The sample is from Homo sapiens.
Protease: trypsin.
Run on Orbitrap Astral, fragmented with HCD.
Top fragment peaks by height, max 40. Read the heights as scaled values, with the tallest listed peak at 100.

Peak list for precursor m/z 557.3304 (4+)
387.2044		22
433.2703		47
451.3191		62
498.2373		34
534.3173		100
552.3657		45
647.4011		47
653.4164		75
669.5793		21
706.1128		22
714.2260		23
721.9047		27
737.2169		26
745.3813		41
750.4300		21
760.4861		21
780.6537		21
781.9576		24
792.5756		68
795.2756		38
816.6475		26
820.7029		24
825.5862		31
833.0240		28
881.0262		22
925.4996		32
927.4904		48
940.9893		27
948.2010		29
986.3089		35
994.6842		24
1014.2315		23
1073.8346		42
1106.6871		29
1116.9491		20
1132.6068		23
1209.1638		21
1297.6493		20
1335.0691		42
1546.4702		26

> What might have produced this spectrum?
[+304.2071]-QTIIGQPMSVTITTK[+304.2071] (99%)

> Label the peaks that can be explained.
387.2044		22 [?]
433.2703		47 [b1]
451.3191		62 [y1]
498.2373		34 [?]
534.3173		100 [b2]
552.3657		45 [y2]
647.4011		47 [b3]
653.4164		75 [y3]
669.5793		21 [?]
706.1128		22 [?]
714.2260		23 [?]
721.9047		27 [?]
737.2169		26 [?]
745.3813		41 [?]
750.4300		21 [?]
760.4861		21 [b4]
780.6537		21 [?]
781.9576		24 [?]
792.5756		68 [?]
795.2756		38 [?]
816.6475		26 [?]
820.7029		24 [?]
825.5862		31 [?]
833.0240		28 [?]
881.0262		22 [?]
925.4996		32 [?]
927.4904		48 [?]
940.9893		27 [?]
948.2010		29 [?]
986.3089		35 [?]
994.6842		24 [?]
1014.2315		23 [?]
1073.8346		42 [?]
1106.6871		29 [?]
1116.9491		20 [?]
1132.6068		23 [?]
1209.1638		21 [?]
1297.6493		20 [?]
1335.0691		42 [?]
1546.4702		26 [?]

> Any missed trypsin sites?
No, none.

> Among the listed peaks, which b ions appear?
b1, b2, b3 and b4.